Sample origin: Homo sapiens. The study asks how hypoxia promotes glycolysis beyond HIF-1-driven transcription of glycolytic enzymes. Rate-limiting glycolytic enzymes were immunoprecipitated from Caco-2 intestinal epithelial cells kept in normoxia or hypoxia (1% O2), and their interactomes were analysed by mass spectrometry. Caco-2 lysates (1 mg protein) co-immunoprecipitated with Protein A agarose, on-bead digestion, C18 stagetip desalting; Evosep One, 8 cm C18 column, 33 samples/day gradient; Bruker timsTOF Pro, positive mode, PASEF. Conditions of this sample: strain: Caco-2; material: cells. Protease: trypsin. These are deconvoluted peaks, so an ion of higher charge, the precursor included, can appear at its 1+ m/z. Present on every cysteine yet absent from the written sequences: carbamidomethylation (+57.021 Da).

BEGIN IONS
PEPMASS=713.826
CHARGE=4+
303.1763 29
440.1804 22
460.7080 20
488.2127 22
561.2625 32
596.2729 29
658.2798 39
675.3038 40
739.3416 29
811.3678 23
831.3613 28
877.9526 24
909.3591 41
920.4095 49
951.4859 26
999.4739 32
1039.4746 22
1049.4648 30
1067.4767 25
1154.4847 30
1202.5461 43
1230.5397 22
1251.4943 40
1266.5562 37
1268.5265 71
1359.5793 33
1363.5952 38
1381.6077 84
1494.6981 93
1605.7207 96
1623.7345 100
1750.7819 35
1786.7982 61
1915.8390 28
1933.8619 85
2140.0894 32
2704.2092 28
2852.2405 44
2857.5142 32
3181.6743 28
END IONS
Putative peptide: unknown